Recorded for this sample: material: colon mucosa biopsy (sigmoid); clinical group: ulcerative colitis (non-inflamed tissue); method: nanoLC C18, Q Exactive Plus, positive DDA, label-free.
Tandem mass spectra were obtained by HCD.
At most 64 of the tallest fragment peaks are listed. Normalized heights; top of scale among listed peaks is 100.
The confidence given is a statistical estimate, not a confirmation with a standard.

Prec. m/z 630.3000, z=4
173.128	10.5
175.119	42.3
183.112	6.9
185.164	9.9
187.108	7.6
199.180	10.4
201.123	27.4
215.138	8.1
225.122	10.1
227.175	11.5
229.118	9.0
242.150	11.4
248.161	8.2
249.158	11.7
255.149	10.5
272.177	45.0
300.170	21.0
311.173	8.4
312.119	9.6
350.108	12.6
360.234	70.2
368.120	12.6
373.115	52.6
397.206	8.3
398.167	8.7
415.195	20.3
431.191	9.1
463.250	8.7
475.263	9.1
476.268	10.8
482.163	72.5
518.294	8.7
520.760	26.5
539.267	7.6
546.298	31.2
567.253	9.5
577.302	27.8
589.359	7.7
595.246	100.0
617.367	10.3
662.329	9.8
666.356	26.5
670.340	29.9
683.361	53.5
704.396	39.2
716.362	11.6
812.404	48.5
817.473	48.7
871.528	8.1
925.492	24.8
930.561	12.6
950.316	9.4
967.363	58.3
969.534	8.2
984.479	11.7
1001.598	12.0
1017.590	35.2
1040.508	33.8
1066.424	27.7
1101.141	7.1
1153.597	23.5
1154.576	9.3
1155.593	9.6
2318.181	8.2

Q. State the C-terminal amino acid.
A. Residue: arginine (R).

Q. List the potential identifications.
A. DDHNLPC[Carbamidomethyl]DVIWLDIEHADGKR (confident)

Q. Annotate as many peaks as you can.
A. 175.119 is y1, 360.234 is y3, 475.263 is y4, 546.298 is y5, 683.361 is y6, 812.404 is y7, 925.492 is y8, 463.250 is y8++, 1040.508 is y9, 520.760 is y9++, 1153.597 is y10, 577.302 is y10++, 670.340 is y11++, 368.120 is b3, 482.163 is b4, 595.246 is b5, 967.363 is b8, 1066.424 is b9, 350.108 is b3-H2O, 950.316 is b8-NH3, 567.253 is a5, 201.123 is internal-LD-CO, 229.118 is internal-LD, 272.177 is internal-IW-CO, 300.170 is internal-IW, 373.115 is internal-PC[Carbamidomethyl]D, 415.195 is internal-WLD

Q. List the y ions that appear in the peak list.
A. y1, y3, y4, y5, y6, y7, y8, y9, y10 and y11.

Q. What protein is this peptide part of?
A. Neutral alpha-glucosidase AB (GANAB, Q14697), residues 417 to 437.

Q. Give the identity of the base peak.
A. The signal at m/z 595.246 is annotated b5: the first 5 residues (DDHNL), charge 1+.

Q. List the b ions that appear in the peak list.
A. b3, b4, b5, b8 and b9.